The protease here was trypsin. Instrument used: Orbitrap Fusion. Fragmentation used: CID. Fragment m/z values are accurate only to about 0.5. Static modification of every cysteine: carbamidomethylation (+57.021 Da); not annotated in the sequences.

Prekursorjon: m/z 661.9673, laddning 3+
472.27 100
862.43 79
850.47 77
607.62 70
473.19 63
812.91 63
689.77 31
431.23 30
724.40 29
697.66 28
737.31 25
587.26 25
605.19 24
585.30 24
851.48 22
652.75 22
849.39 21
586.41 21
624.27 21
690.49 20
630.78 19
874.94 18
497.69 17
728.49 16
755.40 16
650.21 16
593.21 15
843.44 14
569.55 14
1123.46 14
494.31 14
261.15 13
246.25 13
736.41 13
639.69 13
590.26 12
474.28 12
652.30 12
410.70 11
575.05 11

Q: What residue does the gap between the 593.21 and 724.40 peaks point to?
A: The two peaks differ by 131.19; this matches methionine (M), residue mass 131.04.

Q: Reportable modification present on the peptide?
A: Negative.

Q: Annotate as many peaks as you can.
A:
261.15,b2
431.23,y7^2
494.31,y4
590.26,b5
593.21,y5
607.62,y16^3
624.27,y11^2
630.78,b11^2
697.66,y12^2
724.40,y6
737.31,b6
755.40,y13^2
812.91,y14^2
843.44,y7-H2O
862.43,y15^2
1123.46,b10

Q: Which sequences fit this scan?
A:
1. YPVDDFPFAAHMVSMEK 99%

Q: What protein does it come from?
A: Ribosomal protein L10e/L16 domain-containing protein (AB1Y20_003909, A0AB34J8C3), residues 41 to 57.

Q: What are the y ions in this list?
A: y4, y5, y6, y7, y11, y12, y13, y14, y15 and y16.

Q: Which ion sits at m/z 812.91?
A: The signal at m/z 812.91 corresponds to y14^2, namely the last 14 residues (DDFPFAAHMVSMEK), charge 2+.

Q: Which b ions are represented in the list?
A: b2, b5, b6, b10 and b11.